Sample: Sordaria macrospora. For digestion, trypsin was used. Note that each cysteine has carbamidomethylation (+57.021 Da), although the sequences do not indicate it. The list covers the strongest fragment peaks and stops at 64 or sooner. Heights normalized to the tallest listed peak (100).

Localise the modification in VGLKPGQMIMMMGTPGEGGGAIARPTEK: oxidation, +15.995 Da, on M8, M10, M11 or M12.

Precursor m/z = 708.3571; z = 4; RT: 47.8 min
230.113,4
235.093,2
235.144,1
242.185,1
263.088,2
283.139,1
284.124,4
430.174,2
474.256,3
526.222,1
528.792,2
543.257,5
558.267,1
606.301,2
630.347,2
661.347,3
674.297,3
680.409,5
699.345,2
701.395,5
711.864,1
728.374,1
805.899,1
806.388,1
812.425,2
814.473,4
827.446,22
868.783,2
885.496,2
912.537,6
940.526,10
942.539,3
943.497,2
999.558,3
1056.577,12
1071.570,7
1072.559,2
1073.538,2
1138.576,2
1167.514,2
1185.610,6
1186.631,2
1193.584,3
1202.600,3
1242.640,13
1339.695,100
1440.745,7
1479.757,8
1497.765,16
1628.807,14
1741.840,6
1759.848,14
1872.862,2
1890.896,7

Position of the modification: M8. Written out: VGLKPGQM(+15.99)IMMMGTPGEGGGAIARPTEK. The modification must be on M8, not on M10, to fit b8 at 827.446, b9 at 940.526 and y19 at 1890.896. A fit to b8 at 827.446, b9 at 940.526 and y18 at 1759.848 is obtained with M8 and not with M11. On the basis of b8 at 827.446, y17 at 1628.807 and y18 at 1759.848, the site that fits is M8, not M12.

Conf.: 0.99
Peak labels: 1339.695 y14; 827.446 b8; 1497.765 y16; 1628.807 y17; 1759.848 y18; 1242.640 y13; 1056.577 y11; 940.526 b9; 1479.757 y16-H2O; 1890.896 y19; 1440.745 y15; 1071.570 b10; 1741.840 y18-H2O; 912.537 a9; 1185.610 y12; 701.395 y6; 680.409 b7; 543.257 internal PGQM(+15.99)I; 814.473 y7; 284.124 internal PGE; 674.297 internal PGQM(+15.99)IM; 1202.600 b11; 999.558 y10; 474.256 y4; 942.539 y9; 661.347 y14-H2O^2+; 263.088 internal MM; 430.174 internal PGQM(+15.99); 235.093 internal MM-CO; 528.792 y11^2+; 1872.862 y19-H2O; 283.139 internal PGQ; 805.899 y17-H2O^2+; 806.388 y17-NH3^2+; 711.864 y15-H2O^2+; 242.185 a3